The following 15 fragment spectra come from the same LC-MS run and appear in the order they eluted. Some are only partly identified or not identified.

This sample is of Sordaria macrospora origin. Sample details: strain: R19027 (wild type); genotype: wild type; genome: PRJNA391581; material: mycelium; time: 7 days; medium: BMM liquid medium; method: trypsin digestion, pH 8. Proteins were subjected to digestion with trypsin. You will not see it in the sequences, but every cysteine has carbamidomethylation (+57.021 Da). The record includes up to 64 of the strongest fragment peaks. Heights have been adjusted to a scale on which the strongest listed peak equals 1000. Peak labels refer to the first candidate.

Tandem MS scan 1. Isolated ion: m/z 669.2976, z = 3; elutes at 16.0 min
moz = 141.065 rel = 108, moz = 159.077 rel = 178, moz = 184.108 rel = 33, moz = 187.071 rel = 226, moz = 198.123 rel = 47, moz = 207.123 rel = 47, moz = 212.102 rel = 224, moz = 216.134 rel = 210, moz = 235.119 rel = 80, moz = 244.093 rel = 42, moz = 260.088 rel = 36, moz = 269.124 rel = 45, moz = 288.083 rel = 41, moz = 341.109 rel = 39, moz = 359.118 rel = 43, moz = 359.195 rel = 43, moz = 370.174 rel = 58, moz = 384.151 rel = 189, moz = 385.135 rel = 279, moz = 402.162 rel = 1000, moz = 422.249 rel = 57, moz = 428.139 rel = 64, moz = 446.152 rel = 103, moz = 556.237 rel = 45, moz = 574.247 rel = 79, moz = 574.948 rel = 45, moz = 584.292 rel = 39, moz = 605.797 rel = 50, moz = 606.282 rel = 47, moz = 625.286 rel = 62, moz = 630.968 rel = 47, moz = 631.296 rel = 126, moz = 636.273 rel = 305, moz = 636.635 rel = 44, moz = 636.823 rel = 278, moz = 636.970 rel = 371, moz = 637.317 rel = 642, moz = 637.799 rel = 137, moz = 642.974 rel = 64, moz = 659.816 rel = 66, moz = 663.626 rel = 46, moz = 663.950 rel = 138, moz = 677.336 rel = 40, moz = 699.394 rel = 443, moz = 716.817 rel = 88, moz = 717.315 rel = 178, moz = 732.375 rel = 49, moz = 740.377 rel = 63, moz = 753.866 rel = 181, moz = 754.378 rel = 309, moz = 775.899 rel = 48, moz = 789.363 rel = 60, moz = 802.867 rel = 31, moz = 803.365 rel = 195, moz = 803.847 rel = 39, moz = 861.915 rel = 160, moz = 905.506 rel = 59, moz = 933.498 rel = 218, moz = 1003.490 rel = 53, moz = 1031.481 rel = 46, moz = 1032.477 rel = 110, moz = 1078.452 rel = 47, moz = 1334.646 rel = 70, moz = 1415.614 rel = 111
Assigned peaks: no assignments
Match: no reliable match

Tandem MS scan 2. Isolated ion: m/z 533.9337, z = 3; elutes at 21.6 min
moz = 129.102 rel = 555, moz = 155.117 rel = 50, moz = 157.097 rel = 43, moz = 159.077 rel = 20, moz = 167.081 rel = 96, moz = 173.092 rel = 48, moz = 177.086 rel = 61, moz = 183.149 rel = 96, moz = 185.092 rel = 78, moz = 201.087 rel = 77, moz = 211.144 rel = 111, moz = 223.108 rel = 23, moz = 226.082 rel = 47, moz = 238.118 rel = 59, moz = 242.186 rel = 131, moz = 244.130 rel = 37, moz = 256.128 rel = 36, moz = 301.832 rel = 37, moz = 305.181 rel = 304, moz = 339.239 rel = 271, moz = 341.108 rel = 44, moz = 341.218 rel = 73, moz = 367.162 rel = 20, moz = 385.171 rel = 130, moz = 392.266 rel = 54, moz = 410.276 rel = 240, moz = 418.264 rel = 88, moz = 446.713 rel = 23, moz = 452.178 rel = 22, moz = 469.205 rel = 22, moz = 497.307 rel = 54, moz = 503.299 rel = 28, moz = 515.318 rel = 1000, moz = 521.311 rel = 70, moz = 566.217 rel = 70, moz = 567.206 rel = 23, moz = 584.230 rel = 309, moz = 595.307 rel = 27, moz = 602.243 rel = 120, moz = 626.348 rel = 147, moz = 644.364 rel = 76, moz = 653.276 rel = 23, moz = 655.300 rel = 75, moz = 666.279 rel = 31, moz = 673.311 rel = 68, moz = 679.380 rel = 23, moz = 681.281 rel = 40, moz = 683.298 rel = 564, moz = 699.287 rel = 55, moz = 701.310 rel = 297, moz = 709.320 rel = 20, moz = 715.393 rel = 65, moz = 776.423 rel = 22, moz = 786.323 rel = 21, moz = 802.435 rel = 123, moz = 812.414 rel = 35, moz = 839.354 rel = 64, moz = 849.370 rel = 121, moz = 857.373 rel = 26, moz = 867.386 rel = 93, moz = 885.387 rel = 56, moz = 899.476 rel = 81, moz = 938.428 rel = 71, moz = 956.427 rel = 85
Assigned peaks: no assignments
Match: no confident match

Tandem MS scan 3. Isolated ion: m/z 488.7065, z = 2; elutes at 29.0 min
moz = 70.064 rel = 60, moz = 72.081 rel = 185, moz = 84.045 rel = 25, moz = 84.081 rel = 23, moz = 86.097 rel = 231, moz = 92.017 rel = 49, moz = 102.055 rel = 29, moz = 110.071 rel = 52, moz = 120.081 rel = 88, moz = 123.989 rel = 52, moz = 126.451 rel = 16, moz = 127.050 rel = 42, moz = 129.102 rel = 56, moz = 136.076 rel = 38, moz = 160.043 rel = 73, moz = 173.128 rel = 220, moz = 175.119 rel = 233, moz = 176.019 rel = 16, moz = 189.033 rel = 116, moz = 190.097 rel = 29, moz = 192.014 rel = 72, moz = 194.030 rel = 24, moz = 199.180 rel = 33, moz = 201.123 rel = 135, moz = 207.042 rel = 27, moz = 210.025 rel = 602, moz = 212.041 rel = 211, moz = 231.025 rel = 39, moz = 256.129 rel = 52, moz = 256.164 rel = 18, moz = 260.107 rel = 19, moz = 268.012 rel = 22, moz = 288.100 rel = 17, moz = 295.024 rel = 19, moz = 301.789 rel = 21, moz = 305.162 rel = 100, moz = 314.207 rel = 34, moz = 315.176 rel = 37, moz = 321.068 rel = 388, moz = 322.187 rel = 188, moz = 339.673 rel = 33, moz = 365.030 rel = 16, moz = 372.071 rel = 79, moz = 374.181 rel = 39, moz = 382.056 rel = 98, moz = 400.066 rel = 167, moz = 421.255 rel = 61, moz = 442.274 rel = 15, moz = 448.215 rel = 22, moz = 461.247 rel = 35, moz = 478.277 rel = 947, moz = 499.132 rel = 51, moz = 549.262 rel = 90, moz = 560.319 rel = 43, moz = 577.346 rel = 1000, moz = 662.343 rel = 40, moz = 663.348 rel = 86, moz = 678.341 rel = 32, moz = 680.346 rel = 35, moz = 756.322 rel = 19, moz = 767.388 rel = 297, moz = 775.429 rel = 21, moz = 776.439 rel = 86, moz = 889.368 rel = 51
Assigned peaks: no assignments
Match: no peptide assigned

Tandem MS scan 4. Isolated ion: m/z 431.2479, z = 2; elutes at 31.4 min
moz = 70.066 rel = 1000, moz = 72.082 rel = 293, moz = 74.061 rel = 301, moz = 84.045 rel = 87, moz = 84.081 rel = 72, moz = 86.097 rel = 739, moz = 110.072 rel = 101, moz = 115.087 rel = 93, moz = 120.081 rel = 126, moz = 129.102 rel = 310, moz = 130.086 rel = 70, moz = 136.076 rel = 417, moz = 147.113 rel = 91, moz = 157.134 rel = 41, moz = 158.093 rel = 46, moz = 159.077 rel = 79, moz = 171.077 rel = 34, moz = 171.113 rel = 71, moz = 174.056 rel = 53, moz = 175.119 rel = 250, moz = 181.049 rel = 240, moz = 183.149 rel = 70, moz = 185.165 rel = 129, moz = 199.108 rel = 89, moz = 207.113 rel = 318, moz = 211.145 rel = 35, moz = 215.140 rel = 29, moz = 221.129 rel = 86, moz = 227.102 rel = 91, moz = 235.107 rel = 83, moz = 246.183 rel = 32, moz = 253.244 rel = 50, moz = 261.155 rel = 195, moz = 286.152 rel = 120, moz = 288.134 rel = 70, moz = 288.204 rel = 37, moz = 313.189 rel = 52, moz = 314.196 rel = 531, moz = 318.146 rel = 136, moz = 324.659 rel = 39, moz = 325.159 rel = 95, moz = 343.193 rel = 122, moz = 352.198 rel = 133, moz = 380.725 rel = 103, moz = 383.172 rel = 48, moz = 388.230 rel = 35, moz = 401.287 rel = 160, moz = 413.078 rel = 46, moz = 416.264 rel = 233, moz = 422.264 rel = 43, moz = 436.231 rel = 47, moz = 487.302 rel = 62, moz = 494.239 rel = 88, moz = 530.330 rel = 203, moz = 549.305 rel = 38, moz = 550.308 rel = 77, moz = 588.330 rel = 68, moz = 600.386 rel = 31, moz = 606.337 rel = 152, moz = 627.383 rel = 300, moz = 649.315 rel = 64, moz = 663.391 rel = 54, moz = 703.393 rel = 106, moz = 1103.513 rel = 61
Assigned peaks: no assignments
Match: no reliable match

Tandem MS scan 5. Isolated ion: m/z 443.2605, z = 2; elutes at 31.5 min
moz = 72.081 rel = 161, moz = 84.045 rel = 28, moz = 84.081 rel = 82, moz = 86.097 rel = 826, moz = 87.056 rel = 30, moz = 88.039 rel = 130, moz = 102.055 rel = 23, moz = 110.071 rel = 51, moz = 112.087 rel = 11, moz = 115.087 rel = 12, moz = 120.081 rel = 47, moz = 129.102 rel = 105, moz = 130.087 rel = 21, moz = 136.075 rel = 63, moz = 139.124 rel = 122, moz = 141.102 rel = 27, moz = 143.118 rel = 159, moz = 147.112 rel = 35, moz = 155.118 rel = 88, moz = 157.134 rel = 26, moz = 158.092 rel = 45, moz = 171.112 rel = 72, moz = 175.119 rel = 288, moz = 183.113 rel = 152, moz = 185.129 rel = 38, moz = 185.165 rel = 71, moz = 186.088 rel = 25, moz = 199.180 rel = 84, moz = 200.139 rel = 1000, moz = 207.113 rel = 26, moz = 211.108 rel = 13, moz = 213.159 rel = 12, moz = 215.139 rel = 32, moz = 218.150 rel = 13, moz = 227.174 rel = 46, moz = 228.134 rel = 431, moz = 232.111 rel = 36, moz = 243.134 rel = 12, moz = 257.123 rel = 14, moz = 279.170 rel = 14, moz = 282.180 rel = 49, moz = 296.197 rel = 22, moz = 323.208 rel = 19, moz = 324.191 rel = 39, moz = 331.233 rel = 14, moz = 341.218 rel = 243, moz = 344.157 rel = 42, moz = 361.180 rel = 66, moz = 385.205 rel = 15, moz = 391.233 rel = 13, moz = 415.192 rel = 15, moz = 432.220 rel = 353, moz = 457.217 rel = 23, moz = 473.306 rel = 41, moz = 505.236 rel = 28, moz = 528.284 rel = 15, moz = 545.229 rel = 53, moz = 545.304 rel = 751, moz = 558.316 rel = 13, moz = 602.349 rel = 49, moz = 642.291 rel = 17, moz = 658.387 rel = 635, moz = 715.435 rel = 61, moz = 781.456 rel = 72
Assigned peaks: 86.097 is Imm-L/I, 87.056 is a1, 88.039 is Imm-D, 112.087 is Imm-R-17, 157.134 is int(LA-28), 158.092 is y1-17, 175.119 is y1, 185.129 is int(LA), 199.180 is int(LI-28), 200.139 is a2, 211.108 is b2-17, 227.174 is int(LI), 228.134 is b2, 323.208 is b3-18, 324.191 is b3-17, 341.218 is b3, 344.157 is y3-17, 361.180 is y3, 415.192 is y4-17, 432.220 is y4, 545.304 is y5, 658.387 is y6
Match: NLILAADR, probability 85%
Modified residues: none | Species: Sordaria macrospora

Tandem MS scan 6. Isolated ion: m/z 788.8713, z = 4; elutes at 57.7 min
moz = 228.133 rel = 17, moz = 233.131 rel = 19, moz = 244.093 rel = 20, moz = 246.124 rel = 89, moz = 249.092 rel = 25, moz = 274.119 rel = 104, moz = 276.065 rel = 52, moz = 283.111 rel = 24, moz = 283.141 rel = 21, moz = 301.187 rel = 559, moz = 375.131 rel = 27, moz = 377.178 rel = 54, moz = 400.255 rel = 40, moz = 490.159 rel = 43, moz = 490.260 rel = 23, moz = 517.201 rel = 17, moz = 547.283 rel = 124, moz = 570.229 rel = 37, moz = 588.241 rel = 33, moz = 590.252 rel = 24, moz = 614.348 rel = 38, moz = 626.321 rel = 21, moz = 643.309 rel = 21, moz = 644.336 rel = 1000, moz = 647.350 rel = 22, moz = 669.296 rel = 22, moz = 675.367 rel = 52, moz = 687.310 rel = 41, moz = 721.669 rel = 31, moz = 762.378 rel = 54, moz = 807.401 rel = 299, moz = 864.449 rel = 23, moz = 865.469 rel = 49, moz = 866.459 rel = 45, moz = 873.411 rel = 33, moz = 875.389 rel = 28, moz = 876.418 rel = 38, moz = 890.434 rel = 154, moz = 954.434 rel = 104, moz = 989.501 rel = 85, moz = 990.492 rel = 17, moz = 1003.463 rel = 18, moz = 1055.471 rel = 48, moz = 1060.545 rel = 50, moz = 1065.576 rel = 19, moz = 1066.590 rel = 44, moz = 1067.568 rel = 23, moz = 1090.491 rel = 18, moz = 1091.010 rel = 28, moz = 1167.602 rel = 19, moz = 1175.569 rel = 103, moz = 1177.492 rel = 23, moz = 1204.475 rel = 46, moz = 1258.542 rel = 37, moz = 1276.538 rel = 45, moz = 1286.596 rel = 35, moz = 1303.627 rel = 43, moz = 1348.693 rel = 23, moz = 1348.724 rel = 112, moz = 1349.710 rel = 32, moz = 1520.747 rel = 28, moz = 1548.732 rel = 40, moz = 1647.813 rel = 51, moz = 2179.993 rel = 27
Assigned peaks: no assignments
Match: no peptide assigned

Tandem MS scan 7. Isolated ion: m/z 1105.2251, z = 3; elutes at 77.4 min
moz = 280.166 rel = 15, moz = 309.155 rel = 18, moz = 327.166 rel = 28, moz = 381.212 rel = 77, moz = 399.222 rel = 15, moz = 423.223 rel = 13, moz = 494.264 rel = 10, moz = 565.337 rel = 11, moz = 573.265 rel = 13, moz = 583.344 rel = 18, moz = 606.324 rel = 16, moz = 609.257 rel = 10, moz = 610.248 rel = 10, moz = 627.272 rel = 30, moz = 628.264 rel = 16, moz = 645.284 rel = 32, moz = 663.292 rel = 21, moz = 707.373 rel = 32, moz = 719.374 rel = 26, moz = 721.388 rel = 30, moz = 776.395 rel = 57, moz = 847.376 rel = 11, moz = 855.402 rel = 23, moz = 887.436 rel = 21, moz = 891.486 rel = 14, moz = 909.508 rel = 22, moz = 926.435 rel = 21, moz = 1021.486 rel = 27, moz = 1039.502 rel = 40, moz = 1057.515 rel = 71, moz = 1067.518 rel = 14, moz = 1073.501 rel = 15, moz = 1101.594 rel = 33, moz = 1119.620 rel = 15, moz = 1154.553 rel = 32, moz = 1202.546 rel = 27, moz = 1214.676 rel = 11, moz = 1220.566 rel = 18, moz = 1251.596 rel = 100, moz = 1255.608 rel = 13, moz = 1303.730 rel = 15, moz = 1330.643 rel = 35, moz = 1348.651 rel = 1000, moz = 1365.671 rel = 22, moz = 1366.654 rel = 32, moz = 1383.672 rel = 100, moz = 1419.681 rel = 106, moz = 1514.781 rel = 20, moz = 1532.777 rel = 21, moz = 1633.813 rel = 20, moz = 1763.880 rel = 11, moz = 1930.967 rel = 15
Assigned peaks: no assignments
Match: no reliable match

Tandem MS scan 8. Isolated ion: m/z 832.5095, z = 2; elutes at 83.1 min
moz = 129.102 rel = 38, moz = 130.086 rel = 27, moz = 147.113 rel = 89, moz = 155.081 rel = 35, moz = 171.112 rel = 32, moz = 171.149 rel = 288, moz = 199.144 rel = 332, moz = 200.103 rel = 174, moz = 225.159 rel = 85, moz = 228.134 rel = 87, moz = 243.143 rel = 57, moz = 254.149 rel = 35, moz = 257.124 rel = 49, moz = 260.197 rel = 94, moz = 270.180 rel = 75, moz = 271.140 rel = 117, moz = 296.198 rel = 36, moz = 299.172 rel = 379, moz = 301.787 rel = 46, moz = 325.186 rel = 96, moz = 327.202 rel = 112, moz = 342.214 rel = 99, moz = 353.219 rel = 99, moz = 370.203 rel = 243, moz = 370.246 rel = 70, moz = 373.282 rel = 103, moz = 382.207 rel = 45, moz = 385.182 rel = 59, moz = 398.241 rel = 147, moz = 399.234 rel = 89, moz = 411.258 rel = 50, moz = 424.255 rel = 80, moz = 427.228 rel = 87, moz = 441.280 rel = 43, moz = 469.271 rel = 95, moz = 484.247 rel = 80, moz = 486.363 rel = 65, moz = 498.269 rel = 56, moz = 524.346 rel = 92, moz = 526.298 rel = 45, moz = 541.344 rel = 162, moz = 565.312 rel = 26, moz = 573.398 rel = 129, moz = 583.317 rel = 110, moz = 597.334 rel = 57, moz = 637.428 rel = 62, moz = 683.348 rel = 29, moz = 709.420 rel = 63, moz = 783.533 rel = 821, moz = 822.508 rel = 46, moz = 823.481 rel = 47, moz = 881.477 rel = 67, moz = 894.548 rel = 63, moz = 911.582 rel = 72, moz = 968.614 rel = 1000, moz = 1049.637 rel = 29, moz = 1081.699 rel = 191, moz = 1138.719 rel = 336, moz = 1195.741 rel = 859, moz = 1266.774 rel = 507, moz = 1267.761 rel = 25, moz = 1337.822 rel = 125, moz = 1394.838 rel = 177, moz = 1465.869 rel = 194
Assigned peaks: no assignments
Match: unidentified

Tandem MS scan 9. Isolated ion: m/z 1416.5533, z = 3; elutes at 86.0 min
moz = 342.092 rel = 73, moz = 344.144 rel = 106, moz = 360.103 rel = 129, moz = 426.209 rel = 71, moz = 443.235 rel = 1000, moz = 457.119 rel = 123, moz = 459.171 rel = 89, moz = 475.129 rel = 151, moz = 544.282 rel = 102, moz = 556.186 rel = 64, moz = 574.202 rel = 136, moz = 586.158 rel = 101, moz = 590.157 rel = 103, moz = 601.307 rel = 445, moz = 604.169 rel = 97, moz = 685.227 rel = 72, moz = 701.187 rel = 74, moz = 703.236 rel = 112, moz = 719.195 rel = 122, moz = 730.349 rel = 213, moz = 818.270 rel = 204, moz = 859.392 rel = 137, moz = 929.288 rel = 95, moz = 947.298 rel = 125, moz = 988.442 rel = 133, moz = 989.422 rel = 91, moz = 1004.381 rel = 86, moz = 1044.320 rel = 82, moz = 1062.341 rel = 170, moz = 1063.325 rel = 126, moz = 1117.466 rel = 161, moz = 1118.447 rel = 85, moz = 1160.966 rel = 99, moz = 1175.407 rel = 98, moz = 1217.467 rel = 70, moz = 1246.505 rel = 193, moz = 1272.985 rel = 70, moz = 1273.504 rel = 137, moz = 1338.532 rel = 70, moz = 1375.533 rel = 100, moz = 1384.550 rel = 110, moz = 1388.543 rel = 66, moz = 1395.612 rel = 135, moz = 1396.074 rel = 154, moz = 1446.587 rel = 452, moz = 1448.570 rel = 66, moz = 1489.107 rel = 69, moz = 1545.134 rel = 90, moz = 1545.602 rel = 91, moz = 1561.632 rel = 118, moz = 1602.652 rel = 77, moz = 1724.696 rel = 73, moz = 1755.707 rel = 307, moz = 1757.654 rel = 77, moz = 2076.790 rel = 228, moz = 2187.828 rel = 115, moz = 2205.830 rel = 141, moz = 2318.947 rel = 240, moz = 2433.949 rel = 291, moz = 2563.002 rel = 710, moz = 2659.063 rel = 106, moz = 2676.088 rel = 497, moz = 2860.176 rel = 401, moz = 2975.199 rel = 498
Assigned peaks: no assignments
Match: not identified

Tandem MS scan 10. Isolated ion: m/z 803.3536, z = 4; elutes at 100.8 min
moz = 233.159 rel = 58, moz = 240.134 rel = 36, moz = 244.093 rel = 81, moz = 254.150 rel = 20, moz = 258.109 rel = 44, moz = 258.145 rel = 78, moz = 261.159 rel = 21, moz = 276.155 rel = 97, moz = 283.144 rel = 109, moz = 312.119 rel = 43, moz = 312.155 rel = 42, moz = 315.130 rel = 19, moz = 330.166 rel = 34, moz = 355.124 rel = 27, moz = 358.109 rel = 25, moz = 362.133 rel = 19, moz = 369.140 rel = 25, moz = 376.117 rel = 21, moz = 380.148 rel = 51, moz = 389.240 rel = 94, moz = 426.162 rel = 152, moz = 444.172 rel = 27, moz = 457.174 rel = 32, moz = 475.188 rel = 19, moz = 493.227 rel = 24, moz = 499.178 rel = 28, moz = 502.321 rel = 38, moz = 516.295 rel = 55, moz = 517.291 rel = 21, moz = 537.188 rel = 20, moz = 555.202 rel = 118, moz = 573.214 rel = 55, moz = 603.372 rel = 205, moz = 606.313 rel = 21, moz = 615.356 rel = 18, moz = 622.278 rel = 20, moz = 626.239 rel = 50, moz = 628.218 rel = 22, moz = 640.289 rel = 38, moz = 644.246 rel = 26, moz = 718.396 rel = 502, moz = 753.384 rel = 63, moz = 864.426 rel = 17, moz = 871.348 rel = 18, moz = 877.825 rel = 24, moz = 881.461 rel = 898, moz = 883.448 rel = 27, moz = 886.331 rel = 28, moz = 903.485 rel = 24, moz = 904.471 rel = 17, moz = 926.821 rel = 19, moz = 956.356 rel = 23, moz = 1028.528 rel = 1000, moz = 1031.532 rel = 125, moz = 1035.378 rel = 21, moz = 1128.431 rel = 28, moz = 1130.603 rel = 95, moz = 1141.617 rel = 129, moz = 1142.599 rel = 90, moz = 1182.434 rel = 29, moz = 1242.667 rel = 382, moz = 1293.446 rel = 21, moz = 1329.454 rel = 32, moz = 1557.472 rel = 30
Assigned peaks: no assignments
Match: none found

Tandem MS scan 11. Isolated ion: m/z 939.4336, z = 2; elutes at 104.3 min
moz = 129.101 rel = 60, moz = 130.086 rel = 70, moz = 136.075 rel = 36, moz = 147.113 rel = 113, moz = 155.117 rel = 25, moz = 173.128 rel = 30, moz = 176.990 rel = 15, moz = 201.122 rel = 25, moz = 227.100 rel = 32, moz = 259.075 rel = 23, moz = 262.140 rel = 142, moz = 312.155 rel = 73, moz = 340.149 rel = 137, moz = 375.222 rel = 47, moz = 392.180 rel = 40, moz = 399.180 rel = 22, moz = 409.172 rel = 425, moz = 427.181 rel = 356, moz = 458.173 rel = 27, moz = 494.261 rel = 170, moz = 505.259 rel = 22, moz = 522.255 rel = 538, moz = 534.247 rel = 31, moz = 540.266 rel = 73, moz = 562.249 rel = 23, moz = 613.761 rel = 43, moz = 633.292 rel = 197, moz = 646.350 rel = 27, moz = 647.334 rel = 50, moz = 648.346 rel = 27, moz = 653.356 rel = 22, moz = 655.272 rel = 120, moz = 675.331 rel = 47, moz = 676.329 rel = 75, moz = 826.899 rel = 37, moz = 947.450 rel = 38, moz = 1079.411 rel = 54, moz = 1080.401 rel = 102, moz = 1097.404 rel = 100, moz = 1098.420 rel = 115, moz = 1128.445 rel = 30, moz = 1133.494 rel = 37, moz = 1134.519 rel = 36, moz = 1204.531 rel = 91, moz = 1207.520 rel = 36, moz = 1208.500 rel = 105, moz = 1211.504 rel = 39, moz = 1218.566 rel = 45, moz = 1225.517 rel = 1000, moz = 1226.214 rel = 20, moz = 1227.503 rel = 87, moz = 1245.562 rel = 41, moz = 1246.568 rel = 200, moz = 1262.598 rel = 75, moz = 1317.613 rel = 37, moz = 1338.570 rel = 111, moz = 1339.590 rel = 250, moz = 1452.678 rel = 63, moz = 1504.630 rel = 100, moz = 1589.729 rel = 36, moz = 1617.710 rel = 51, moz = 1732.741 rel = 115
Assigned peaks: no assignments
Match: none found

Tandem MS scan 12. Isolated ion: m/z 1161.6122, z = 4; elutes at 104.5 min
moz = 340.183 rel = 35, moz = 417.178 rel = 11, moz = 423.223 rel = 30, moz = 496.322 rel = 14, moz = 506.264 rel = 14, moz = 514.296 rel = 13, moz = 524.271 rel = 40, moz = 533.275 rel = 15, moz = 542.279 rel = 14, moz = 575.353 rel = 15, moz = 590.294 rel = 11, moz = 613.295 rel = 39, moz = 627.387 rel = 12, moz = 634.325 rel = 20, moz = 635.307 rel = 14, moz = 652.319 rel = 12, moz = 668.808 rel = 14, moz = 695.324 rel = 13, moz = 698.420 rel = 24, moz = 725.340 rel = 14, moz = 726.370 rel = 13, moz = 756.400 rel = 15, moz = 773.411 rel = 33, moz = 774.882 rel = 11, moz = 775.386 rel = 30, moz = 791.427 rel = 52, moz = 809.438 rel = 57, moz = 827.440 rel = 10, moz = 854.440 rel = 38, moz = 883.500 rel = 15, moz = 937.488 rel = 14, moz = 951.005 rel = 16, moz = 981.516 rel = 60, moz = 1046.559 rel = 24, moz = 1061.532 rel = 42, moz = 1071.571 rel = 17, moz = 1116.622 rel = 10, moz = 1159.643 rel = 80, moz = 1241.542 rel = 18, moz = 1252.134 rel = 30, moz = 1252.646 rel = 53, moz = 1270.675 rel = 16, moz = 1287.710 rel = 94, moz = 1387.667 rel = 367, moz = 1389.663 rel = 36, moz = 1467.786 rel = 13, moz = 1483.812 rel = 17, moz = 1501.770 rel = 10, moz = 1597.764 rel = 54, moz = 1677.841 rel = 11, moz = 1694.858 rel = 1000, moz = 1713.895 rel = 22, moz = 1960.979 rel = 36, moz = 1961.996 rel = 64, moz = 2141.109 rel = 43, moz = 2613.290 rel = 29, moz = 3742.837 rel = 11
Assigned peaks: no assignments
Match: not identified

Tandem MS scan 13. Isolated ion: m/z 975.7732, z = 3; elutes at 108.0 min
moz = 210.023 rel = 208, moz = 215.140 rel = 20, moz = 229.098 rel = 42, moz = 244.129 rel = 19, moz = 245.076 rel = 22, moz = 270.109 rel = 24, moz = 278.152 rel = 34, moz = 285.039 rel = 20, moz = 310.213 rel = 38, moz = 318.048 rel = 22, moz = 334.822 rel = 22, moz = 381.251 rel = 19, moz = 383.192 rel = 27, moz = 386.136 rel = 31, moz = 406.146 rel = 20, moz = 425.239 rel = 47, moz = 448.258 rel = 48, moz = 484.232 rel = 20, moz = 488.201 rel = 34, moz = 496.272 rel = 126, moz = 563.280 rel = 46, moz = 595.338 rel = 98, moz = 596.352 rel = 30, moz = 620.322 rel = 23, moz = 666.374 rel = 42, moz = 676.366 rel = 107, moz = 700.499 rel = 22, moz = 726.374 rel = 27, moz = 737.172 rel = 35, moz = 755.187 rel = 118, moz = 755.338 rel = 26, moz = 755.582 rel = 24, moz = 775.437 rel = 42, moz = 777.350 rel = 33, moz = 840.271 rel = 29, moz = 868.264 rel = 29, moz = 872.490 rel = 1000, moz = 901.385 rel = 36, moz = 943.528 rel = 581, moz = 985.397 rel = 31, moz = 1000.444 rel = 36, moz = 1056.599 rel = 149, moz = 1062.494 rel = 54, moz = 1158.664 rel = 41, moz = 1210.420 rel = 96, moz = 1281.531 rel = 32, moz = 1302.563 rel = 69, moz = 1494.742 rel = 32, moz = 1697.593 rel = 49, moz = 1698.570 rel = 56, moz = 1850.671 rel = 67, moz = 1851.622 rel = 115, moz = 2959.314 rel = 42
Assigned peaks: no assignments
Match: none found

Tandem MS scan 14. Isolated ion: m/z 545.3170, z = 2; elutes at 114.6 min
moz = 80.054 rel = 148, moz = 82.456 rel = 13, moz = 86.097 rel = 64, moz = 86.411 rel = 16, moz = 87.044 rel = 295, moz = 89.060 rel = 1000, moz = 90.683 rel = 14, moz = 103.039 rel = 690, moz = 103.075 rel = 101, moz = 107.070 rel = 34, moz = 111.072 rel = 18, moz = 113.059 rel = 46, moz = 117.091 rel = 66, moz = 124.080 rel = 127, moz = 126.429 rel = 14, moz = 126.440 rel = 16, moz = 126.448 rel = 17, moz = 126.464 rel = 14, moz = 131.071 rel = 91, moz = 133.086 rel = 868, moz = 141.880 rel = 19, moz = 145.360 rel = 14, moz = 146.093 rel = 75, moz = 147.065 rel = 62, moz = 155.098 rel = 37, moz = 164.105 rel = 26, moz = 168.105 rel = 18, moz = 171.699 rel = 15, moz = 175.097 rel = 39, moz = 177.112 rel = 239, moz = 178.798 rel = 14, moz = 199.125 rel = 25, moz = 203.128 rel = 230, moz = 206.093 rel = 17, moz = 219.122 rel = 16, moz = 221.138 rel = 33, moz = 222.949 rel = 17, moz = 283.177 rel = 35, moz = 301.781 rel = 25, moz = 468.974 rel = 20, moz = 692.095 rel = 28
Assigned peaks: no assignments
Match: unknown

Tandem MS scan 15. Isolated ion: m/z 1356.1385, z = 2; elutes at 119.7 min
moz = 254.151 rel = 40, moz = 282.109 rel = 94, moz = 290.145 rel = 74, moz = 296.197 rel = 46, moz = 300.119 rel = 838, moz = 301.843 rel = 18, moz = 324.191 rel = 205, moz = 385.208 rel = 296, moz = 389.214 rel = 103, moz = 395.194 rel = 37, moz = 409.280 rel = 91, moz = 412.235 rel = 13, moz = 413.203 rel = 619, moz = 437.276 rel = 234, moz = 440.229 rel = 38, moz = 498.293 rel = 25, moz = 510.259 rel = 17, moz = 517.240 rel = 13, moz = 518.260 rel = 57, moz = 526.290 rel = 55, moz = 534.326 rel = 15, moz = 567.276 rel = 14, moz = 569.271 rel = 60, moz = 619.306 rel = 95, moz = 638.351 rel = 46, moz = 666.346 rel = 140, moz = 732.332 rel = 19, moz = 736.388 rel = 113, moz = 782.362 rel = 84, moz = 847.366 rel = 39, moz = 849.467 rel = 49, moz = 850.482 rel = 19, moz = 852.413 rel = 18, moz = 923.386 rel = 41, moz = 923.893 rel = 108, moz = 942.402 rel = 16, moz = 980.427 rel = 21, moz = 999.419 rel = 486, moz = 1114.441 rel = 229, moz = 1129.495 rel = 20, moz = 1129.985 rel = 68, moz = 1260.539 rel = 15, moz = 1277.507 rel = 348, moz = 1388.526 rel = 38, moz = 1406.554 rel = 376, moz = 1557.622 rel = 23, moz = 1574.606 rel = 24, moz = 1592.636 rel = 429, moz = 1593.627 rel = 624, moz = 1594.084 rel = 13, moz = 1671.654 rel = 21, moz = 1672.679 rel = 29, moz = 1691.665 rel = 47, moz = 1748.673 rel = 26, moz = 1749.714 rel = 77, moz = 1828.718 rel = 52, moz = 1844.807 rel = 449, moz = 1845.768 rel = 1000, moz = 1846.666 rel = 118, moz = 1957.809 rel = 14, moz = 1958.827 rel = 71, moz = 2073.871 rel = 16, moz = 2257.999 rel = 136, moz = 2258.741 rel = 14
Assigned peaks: no assignments
Match: not identified